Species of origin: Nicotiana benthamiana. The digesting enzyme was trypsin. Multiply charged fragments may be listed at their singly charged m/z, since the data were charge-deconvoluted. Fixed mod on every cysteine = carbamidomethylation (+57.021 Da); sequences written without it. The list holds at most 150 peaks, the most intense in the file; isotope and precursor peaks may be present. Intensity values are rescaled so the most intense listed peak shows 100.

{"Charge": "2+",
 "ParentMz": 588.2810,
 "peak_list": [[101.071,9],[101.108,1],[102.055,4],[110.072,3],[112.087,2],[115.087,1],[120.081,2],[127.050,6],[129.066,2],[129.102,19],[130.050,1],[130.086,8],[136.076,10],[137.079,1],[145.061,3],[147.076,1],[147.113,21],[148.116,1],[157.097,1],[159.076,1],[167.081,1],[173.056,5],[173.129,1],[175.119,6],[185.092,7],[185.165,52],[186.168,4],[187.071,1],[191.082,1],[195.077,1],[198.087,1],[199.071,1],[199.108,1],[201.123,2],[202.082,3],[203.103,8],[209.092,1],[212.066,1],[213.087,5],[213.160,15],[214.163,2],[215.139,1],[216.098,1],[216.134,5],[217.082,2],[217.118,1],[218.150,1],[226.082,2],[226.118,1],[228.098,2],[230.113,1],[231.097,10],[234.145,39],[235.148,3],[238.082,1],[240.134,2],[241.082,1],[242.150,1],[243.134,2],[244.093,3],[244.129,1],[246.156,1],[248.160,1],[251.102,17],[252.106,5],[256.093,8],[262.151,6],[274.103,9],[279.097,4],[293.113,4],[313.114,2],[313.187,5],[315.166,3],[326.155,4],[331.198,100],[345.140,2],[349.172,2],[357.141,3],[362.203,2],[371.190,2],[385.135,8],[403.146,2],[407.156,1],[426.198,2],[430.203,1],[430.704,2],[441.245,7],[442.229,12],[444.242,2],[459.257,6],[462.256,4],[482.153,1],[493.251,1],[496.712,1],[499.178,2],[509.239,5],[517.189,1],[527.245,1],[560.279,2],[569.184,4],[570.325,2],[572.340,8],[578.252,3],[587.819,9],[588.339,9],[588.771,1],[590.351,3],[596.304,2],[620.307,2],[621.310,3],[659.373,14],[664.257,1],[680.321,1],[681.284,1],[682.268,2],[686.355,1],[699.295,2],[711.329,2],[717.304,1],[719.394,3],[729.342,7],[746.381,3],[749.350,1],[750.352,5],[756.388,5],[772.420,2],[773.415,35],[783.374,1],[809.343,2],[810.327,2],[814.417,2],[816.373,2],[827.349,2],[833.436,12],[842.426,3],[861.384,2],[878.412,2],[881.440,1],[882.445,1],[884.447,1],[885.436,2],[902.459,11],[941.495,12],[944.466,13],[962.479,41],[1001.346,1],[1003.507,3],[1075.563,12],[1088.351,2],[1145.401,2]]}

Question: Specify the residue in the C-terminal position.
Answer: Lysine (K).

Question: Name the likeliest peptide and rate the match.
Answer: {"GDTENSLQPSK": "very high"}

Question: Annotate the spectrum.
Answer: 101.071 is Imm-Q, 101.108 is Imm-K, 102.055 is Imm-E, 129.102 is y(1)-H2O+, 130.086 is y(1)-NH3+, 145.061 is a(2)+, 147.113 is y(1)+, 148.116 is y(1)+ isotope, 157.097 is int(PS-CO), 167.081 is int(PS-H2O), 173.056 is b(2)+, 173.129 is int(SL-CO), 185.092 is int(PS), 199.071 is int(DT-H2O), 201.123 is int(SL), 202.082 is int(NS), 203.103 is int(TE-CO), 213.087 is int(TE-H2O), 216.098 is int(EN-CO), 216.134 is y(2)-H2O+, 217.082 is int(DT), 217.118 is y(2)-NH3+, 226.082 is int(EN-H2O), 226.118 is int(QP), 231.097 is int(TE), 234.145 is y(2)+, 235.148 is y(2)+ isotope, 242.150 is int(LQ), 244.093 is int(EN), 256.093 is b(3)-H2O+, 274.103 is b(3)+, 313.187 is y(3)-H2O+, 315.166 is int(NSL), 331.198 is y(3)+, 345.140 is int(TEN), 385.135 is b(4)-H2O+, 403.146 is b(4)+, 441.245 is y(4)-H2O+, 442.229 is y(4)-NH3+, 459.257 is y(4)+, 493.251 is y(9)-H2O++, 499.178 is b(5)-H2O+, 517.189 is b(5)+, 572.340 is y(5)+, 659.373 is y(6)+, 699.295 is b(7)-H2O+, 717.304 is b(7)+, 756.388 is y(7)-NH3+, 773.415 is y(7)+, 827.349 is b(8)-H2O+, 884.447 is y(8)-H2O+, 885.436 is y(8)-NH3+, 902.459 is y(8)+, 1003.507 is y(9)+

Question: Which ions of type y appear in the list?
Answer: y1, y2, y3, y4, y5, y6, y7, y8 and y9.

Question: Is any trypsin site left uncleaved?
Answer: There are none.

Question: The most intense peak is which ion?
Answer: The peak at m/z 331.198 comes from y(3)+, that is, the last 3 residues (PSK), charge 1+.

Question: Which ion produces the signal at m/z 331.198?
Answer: At m/z 331.198: y(3)+, corresponding to the last 3 residues (PSK), charge 1+.